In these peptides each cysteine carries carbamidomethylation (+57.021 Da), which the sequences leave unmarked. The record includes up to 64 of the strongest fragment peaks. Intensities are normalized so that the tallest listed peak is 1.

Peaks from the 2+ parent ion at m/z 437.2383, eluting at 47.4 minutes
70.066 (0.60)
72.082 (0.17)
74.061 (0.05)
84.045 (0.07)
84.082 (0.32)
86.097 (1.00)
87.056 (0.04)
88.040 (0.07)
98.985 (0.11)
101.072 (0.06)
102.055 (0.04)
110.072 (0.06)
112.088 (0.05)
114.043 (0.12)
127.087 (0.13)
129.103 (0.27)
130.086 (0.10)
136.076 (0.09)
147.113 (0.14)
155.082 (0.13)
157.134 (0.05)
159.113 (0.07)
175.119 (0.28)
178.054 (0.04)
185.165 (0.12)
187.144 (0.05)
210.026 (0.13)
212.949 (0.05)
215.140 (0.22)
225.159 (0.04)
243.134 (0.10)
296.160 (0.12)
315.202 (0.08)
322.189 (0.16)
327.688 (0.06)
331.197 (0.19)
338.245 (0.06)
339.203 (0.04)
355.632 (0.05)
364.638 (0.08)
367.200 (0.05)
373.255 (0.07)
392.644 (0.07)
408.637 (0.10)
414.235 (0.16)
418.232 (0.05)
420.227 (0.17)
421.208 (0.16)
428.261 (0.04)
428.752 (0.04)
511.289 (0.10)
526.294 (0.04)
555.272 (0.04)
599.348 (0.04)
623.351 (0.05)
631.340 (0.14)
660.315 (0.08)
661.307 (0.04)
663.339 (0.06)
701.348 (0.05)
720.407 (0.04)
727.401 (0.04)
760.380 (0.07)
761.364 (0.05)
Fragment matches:
mz,ion
147.11,y1 +K
331.20,y3 +PS
418.23,y4 +S
631.34,y6 +NV
760.38,y7 +E
243.13,b2 +IE
129.10,y1-H2O
130.09,y1-NH3
215.14,a2
70.07,imm P
72.08,imm V
84.05,imm E-H2O
84.08,imm K-NH3
86.10,imm L/I
87.06,imm N
102.06,imm E
First choice: IENVSPSK - very likely
Formula: C37H64N10O14
Calculated mass: 872.4603 Da
Bonds covered: 5 of 7
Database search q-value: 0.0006
Organism: Saccharomyces cerevisiae
Measured neutral mass: 872.462 Da

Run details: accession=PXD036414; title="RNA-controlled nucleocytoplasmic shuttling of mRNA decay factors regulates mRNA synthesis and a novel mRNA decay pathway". Species: Saccharomyces cerevisiae. Conditions of this sample: treatment: anti-FLAG pull-down (bait Xrn1-FLAG); extract: SDS-PAGE in-gel tryptic digest. The protein sample was treated with trypsin for digestion. Acquisition details: instrument Q Exactive, fragmentation HCD.